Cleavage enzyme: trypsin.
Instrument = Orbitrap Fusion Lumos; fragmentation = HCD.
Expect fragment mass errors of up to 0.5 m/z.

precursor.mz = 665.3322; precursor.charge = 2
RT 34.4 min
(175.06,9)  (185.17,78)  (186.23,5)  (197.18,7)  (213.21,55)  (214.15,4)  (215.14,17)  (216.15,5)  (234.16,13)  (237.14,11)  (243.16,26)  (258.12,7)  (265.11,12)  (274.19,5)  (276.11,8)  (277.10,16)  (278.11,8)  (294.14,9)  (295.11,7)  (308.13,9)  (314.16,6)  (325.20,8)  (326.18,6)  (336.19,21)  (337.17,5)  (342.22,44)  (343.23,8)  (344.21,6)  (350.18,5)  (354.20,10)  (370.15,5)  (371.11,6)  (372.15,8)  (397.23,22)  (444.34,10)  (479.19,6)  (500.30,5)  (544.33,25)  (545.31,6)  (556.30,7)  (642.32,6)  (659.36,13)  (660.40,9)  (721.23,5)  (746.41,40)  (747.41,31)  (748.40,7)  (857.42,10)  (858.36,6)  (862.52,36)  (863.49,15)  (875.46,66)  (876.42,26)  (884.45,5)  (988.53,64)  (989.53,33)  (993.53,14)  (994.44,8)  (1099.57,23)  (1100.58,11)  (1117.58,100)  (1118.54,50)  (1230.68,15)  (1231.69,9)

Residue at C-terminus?
Lysine (K).

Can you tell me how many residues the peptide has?
Residues: 11.

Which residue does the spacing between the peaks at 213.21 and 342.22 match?
That is a gap of 129.01, so it matches glutamate (E) (residue mass 129.04).

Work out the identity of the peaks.
234.16 is y2+; 397.23 is y3+; 544.33 is y4+; 659.36 is y5+; 746.41 is y6+; 875.46 is y7+; 988.53 is y8+; 1117.58 is y9+; 1230.68 is y10+; 213.21 is b2+; 342.22 is b3+; 642.32 is y5-NH3+; 857.42 is y7-H2O+; 1099.57 is y9-H2O+; 325.20 is b3-NH3+; 185.17 is a2+; 314.16 is a3+; 556.30 is a5+; 545.31 is y4+ isotope; 876.42 is y7+ isotope; 989.53 is y8+ isotope; 1118.54 is y9+ isotope; 1231.69 is y10+ isotope

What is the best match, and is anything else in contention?
VLEIESDFYSK
Reliability: confident, 99%

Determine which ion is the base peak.
That peak, m/z 1117.58, is y9+: the last 9 residues (EIESDFYSK), charge 1+.

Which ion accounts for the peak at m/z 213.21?
At m/z 213.21 the ion is b2+, which denotes the first 2 residues (VL), charge 1+.

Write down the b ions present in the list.
b2 and b3.

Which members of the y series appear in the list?
y2, y3, y4, y5, y6, y7, y8, y9 and y10.